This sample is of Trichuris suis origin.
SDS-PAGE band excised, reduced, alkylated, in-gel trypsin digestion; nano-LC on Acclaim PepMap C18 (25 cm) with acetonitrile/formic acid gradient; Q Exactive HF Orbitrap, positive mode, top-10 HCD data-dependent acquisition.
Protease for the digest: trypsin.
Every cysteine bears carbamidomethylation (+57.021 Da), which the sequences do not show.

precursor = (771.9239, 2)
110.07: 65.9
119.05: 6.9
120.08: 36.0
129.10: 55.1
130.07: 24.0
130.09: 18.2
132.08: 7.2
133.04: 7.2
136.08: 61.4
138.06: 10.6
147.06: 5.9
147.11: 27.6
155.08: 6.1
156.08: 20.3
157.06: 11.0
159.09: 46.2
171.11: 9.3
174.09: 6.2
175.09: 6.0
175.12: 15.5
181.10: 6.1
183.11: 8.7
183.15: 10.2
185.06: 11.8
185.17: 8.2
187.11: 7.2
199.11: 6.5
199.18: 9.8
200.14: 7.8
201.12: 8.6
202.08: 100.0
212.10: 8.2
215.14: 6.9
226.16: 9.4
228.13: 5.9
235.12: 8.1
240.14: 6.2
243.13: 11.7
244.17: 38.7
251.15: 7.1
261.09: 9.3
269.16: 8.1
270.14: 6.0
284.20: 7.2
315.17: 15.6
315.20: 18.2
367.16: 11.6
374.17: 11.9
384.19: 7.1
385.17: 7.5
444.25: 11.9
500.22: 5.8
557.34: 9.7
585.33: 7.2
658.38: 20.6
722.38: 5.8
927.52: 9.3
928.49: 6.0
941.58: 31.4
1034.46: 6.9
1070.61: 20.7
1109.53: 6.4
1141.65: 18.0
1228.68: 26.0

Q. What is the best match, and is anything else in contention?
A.
#1 SNLSAEGLLTIEAPK (prob. 99%)

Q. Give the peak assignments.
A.
b2	202.08
y1-H2O	129.10
y2	244.17
y9	941.58
y1	147.11
y12	1228.68
y10	1070.61
y6	658.38
y1-NH3	130.09
y3	315.20
y11	1141.65
b3	315.17
y4	444.25
b2-NH3	185.06
y5	557.34
y2-H2O	226.16
b4-NH3	385.17
int GLL	284.20
b4-H2O	384.19
a2	174.09

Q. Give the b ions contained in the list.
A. b2 and b3.